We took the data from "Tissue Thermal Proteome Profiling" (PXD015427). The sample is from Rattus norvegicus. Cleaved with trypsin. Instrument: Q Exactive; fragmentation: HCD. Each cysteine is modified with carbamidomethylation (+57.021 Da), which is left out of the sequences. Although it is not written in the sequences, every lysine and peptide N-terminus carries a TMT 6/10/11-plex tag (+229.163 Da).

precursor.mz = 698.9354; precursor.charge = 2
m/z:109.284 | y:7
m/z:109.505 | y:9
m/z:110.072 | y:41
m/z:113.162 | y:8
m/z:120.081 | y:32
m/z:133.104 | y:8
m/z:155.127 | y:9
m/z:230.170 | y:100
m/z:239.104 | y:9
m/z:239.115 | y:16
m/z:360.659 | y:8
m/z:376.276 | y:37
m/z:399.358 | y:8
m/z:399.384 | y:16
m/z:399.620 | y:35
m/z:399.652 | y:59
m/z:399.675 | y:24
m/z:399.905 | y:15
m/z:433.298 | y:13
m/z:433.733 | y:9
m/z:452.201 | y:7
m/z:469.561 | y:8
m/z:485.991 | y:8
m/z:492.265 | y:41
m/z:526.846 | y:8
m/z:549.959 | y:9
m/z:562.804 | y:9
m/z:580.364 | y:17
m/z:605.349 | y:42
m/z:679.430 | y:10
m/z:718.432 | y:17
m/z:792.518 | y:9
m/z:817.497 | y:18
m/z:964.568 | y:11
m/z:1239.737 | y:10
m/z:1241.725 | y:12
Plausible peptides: {"FDIIVFGK": 0.99}
Elemental formula: C63[13C]8H111N11[15N]2O15
From protein: P2X purinoceptor 4 (P2rx4, P51577)
Protein's organism: Rattus norvegicus
Residues whose order the peaks leave open: F1-D2
Assignments:
120.08 imm F
230.17 intact tag
376.28 y1
433.30 y2
492.27 b2
580.36 y3
605.35 b3
679.43 y4
718.43 b4
792.52 y5
817.50 b5
964.57 b6